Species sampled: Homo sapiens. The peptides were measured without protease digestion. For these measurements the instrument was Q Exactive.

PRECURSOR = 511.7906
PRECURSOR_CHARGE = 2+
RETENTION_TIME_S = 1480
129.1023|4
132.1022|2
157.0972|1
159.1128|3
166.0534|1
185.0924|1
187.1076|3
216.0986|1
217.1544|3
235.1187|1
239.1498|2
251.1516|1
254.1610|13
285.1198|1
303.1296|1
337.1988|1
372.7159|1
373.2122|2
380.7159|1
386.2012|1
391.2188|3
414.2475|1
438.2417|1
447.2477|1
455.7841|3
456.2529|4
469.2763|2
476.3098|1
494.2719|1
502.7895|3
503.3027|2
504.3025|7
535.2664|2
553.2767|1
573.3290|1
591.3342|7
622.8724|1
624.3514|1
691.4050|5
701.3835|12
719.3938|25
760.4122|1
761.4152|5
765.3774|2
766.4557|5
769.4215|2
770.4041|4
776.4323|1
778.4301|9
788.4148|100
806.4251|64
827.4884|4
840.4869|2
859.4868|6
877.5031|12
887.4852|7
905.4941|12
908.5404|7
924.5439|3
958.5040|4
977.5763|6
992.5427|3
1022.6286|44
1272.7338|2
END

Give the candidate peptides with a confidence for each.
RPHLSQSVV
Confidence: 0.99

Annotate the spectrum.
159.1128 int SV-CO, 187.1076 int SV, 216.0986 int SQ, 217.1544 y2, 235.1187 int PH, 251.1516 int HL, 254.1610 b2, 285.1198 int SQS-H2O, 303.1296 int SQS, 373.2122 b3-H2O, 391.2188 b3, 476.3098 a4, 502.7895 precursor-H2O^2+, 504.3025 b4, 573.3290 b5-H2O, 591.3342 b5, 701.3835 b6-H2O, 719.3938 b6, 769.4215 y7, 778.4301 a7, 788.4148 b7-H2O, 806.4251 b7, 877.5031 a8, 887.4852 b8-H2O, 905.4941 b8

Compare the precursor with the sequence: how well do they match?
The calculated m/z equals 511.7907; accordingly, the error equals -0.2 ppm.